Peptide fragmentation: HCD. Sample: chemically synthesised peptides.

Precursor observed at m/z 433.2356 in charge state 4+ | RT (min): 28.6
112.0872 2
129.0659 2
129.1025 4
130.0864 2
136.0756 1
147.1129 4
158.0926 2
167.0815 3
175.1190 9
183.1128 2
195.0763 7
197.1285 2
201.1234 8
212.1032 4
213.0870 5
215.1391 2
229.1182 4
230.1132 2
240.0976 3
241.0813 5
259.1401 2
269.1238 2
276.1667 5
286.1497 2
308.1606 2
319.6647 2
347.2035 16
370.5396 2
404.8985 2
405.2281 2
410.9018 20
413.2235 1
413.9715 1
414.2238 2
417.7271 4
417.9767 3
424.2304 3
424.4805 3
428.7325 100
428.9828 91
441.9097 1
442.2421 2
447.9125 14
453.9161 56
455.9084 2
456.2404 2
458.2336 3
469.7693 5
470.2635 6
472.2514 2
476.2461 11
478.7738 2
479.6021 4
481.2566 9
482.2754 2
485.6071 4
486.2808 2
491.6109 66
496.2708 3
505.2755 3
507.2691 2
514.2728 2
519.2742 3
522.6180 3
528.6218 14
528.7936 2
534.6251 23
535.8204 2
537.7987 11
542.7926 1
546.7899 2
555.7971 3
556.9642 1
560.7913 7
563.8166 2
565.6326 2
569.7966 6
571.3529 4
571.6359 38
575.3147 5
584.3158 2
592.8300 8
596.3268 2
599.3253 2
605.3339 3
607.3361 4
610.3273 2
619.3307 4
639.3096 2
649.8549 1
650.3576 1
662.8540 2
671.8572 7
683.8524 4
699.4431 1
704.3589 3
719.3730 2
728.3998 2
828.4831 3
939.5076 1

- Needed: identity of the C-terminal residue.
  That is arginine (R).

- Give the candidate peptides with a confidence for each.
  - QEIERLTREVEATR - 99%

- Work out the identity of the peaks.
  428.7325 (precursor-H2O++++), 428.9828 (precursor-NH3++++), 491.6109 (y12+++), 453.9161 (y11+++), 534.6251 (y13+++), 410.9018 (y10+++), 347.2035 (y3+), 537.7987 (y9++), 476.2461 (y4+), 481.2566 (y8++), 175.1190 (y1+), 201.1234 (int. EV-CO), 671.8572 (y11-NH3++), 569.7966 (b9-NH3++), 276.1667 (y2+), 241.0813 (b2-NH3+), 575.3147 (y5+), 683.8524 (b11-NH3++), 607.3361 (y10-NH3++), 619.3307 (b10-NH3++), 229.1182 (int. EV), 240.0976 (b2-H2O+), 704.3589 (y6+), 458.2336 (y4-H2O+), 505.2755 (b8-NH3++), 519.2742 (b13+++), 158.0926 (y1-NH3+), 112.0872 (imm. R-NH3), 197.1285 (int. LT-H2O), 728.3998 (y12-NH3++), 259.1401 (y2-NH3+), 215.1391 (int. LT), 472.2514 (y8-H2O++), 719.3730 (b12-NH3++), 528.7936 (y9-H2O++), 319.6647 (b5-H2O++), 639.3096 (b5-NH3+), 230.1132 (a2+), 286.1497 (int. ER)

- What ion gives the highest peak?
  The peak at m/z 428.7325 comes from precursor-H2O++++, that is, the whole peptide after loss of water.

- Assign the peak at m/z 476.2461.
  Peak at m/z 476.2461, assigned y4+: the last 4 residues (EATR), charge 1+.

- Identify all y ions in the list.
  y1, y2, y3, y4, y5, y6, y8, y9, y10, y11, y12 and y13.

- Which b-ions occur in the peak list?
  b13.